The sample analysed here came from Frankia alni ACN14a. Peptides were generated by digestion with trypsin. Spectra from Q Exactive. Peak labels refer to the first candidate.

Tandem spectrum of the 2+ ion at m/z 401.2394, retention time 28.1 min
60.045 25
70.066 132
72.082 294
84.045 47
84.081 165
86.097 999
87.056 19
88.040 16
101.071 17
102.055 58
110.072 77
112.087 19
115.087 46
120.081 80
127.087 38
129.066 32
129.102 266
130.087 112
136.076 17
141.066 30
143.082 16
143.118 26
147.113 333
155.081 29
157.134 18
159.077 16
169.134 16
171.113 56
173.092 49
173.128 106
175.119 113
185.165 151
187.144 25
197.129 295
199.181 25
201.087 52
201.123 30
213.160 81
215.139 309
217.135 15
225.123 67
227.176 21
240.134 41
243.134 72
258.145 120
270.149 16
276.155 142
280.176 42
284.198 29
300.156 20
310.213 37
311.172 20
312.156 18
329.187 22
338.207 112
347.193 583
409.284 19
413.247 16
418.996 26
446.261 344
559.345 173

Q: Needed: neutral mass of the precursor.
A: In daltons, 800.464, from (m/z − 1.00728) × 2.

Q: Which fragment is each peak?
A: immonium V = 72.082 | immonium E-18 = 84.045 | immonium K-17 = 84.081 | immonium L/I = 86.097 | a1 = 102.055 | y1-18 = 129.102 | y1-17 = 130.087 | int(VA-28) = 143.118 | y1 = 147.113 | int(VA) = 171.113 | int(AE-28) = 173.092 | int(LV-28) = 185.165 | int(LL-28) = 199.181 | int(AE) = 201.087 | int(LV) = 213.160 | a2 = 215.139 | b2-18 = 225.123 | int(LL) = 227.176 | b2 = 243.134 | y2-18 = 258.145 | y2 = 276.155 | y5^2 = 280.176 | int(LVA) = 284.198 | int(VAE) = 300.156 | b3-18 = 338.207 | y3 = 347.193 | y4 = 446.261 | y5 = 559.345

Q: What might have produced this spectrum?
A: ELLVAEK (prob. 0.99)

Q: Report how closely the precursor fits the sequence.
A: Since the calculated m/z is 401.2395, the error works out to -0.2 ppm.